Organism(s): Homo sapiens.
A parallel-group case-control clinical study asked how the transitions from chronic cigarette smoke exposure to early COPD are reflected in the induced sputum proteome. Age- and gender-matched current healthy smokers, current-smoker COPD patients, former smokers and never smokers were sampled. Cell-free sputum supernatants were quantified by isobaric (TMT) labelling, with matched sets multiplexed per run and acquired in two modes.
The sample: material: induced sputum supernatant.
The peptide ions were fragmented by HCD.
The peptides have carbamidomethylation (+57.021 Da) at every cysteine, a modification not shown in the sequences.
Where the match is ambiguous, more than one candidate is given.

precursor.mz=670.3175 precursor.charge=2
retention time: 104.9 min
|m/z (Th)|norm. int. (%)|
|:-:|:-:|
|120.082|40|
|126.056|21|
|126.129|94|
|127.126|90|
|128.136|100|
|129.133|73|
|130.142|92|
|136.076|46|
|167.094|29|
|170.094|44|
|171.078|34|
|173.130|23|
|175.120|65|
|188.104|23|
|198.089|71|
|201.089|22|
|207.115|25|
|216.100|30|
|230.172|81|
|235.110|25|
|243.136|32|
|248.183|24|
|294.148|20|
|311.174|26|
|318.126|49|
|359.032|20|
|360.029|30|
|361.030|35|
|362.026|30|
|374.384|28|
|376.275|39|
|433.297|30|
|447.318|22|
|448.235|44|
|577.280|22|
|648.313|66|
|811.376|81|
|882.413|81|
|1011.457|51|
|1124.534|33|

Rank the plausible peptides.
QSLEAYAELCR - 99%

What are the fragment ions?
y1	175.120
y3	448.235
y4	577.280
y5	648.313
y6	811.376
y7	882.413
y8	1011.457
y9	1124.534
b2	216.100
y2-NH3	318.126
b2-H2O	198.089
b3-H2O	311.174
a2	188.104
immonium Y	136.076

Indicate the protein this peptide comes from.
Mucin-5B (MUC5B, Q9HC84), residues 5329 to 5339.